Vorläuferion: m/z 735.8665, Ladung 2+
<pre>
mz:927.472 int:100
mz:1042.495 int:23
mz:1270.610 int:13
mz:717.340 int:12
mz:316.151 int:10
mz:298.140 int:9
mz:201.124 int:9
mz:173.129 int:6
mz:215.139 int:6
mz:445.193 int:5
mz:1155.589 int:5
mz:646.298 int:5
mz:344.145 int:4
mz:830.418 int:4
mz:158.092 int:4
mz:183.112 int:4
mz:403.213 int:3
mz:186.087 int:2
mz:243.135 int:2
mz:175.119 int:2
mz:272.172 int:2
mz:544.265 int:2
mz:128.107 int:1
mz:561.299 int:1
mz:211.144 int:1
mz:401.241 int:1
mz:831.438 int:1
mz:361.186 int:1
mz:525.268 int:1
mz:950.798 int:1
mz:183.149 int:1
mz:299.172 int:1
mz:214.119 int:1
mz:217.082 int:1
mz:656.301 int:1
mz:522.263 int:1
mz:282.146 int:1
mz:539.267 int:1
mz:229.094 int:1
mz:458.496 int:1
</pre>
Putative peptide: VTDLDPLANEMPR
P(correct): 0.99
PTMs: none
Calculated mass: 1469.7184 Da
Mass error: +0.0 ppm
Backbone bonds with an ion: 10 of 12
Explained peaks: 175.119: y1, 272.172: y2, 403.213: y3, 646.298: y5, 717.340: y6, 830.418: y7, 927.472: y8, 1042.495: y9, 1155.589: y10, 1270.610: y11, 201.124: b2, 316.151: b3, 544.265: b5, 158.092: y1-NH3, 183.112: b2-H2O, 298.140: b3-H2O, 173.129: a2, 183.149: internal PL-CO, 186.087: internal AN, 211.144: internal PL, 217.082: internal TD, 299.172: internal LAN, 344.145: internal DLD, 445.193: internal TDLD, 525.268: internal PLANE

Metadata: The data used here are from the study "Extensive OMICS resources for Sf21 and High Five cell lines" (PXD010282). Species listed for the study: Spodoptera frugiperda and Trichoplusia ni. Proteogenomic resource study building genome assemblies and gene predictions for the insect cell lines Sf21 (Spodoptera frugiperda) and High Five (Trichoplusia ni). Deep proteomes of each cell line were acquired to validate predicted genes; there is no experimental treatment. The sample: strain: High Five; material: cells; extract: tryptic peptides, high pH reversed-phase prefractionated; method: MaxQuant Andromeda peak list, HCD FTMS. Proteins were digested with trypsin. Multiply charged fragments may be listed at their singly charged m/z, since the data were charge-deconvoluted.